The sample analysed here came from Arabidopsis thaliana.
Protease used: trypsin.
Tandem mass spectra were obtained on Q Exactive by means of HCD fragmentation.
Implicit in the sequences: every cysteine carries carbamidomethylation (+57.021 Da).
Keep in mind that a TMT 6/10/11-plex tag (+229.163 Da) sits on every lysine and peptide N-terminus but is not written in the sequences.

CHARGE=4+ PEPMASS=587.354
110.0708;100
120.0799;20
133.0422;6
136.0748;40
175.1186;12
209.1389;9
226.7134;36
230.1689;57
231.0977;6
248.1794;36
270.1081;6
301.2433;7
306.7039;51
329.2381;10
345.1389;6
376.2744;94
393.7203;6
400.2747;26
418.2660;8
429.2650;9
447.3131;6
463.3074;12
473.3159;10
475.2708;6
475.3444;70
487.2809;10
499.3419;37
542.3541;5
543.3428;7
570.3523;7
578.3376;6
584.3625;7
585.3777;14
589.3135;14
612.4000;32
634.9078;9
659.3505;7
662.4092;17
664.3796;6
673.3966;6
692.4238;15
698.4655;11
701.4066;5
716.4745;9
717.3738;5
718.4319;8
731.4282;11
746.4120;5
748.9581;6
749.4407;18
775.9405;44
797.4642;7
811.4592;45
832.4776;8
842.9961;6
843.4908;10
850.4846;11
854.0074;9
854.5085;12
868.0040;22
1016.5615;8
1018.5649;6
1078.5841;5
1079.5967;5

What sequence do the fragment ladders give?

The precursor sits at m/z 587.354 with charge 4+, so the neutral mass is 2345.387 Da.

y series, C-terminal end first, starting from the mass of water plus a proton (19.018):
y1 376.2744: +357.2566 = K(+229.16)
y2 475.3444: +99.0700 = V
y3 612.4000: +137.0556 = H
Intact peptide (MH+) less the final y ion: 1733.99 = an unread stretch

b fragments, read from the N-terminus, starting with one proton (1.007):
b1 329.2381: +328.2308 = V with the terminal +229.16
b2 400.2747: +71.0366 = A
b3 499.3419: +99.0672 = V
b4 662.4092: +163.0673 = Y
b5 749.4407: +87.0315 = S
b6 850.4846: +101.0439 = T
b8 1078.5841: +228.0995 = a gap that fits D + L/I, or E + V, or M + P, or N + N (order open)

Across the two ladders, b 1078.5841 to the complement of y 612.4000: 656.42 = an unread stretch

Reading, N- to C-terminus: VAVYST{228.0995}{656.42}HVK (unresolved stretches are given as masses).

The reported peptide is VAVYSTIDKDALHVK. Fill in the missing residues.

228.0995: ID, 228.111 by calculation
656.42: K(+229.16)DAL, 656.406 by calculation
Calculated mass 2345.393 Da; observed 2345.387 Da.

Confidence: 0.99
Identified fragments: 376.27: y1, 475.34: y2, 612.40: y3, 306.70: y3^2+, 634.91: y7^2+, 692.42: y8^2+, 748.96: y9^2+, 843.00: y11^2+, 673.40: y14^3+, 329.24: b1, 400.27: b2, 499.34: b3, 662.41: b4, 749.44: b5, 850.48: b6, 1078.58: b8, 718.43: b9^2+, 775.94: b10^2+, 811.46: b11^2+, 868.00: b12^2+, 731.43: b5-H2O, 832.48: b6-H2O, 301.24: a1, 659.35: internal DKDA, 701.41: internal IDKD, 110.07: immonium H, 136.07: immonium Y, 230.17: whole tag, 843.49: y11^2+ M+1, 1079.60: b8 M+1